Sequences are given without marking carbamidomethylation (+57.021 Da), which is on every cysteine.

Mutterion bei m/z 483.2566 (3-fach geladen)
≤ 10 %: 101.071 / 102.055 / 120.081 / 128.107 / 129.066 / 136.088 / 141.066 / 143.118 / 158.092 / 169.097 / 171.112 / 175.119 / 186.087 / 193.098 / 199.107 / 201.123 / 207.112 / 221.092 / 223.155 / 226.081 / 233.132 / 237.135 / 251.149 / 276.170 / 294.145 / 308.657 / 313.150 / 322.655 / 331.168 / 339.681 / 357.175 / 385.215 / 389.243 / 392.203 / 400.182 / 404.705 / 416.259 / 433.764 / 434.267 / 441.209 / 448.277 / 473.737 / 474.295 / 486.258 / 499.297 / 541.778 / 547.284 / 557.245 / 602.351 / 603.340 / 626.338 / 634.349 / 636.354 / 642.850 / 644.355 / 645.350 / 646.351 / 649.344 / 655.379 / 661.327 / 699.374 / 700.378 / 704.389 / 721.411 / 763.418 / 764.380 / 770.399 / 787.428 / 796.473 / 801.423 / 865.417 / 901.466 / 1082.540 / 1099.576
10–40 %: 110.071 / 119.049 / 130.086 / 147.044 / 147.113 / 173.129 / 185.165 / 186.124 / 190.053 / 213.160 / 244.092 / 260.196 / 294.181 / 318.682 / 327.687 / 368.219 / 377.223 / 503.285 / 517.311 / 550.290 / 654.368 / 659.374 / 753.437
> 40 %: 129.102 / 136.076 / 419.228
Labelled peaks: 147.113: y1 +K; 260.196: y2 +L; 389.243: y3 +E; 503.285: y4 +N; 602.351: y5 +V; 659.374: y6 +G; 787.428: y7 +Q; 901.466: y8 +N; 1099.576: y10 +PT; 550.290: y10²⁺; 642.850: y12²⁺ +GK; 221.092: b2 +YG; 547.284: b5 +KPT; 661.327: b6 +N; 331.168: b6²⁺; 129.102: y1-H2O; 130.086: y1-NH3; 486.258: y4-NH3; 770.399: y7-NH3; 385.215: y7-H2O²⁺; 1082.540: y10-NH3; 541.778: y10-NH3²⁺; 322.655: b6-NH3²⁺; 193.098: a2; 313.150: internal PTN; 357.175: internal NEL; 400.182: internal GVNE; 441.209: internal PTNQ; 101.071: Imm-Q; 102.055: Imm-E; 136.076: Imm-Y
Matches:
1. YGKPTNQGVNELK (0.99)
Elemental formula: C63H102N18O21
Theoretical neutral mass: 1446.7467 Da
Neutral mass: 1446.748 Da

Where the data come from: The digest was prepared with trypsin. Fragmentation type: HCD.